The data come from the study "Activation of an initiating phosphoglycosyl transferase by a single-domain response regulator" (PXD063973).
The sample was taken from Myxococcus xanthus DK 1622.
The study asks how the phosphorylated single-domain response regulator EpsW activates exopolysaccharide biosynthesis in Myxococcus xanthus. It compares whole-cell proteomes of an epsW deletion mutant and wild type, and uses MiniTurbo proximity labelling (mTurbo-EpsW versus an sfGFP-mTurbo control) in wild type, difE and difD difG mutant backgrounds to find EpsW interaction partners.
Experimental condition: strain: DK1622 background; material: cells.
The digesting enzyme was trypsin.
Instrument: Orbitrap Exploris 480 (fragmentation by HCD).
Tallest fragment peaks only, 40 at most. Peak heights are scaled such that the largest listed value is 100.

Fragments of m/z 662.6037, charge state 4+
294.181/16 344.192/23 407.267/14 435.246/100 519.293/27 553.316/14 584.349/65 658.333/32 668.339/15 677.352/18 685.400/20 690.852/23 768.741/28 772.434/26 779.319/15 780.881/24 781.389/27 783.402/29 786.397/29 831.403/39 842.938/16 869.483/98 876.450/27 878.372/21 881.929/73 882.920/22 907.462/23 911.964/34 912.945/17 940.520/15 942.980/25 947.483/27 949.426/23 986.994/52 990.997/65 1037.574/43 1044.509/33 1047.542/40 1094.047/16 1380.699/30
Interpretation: TIEPIISAAWGKPQSWTLDSYRK
ID confidence: fairly high, 90%
Other candidates: -
Precursor error: +1.9 ppm | Matched intensity: 28% | Bond coverage: 10 of 22 | Measured neutral mass: 2646.386 Da | Residues the ladder does not order: T1-E3, P4-I5, G11-K12, P13-L18, S20-K23
Peak annotations:
y(4) 553.316
y(5) 668.339
y(11) 1380.699
y(11)(2+) 690.852
y(13)(2+) 783.402
y(14)(2+) 876.450
y(15)(2+) 911.964
y(16)(2+) 947.483
y(17)(2+) 990.997
y(18)(2+) 1047.542
y(20)(3+) 768.741
p-NH3(4+) 658.333
Further peaks fit a co-eluting peptide: YWWDGAVAPAPSSVQPVR/3 at m/z 662.67, with y(6) 685.400, y(7) 772.434, b(6) 779.319, y(8) 869.483, y(9) 940.520, b(8) 949.426, y(10) 1037.574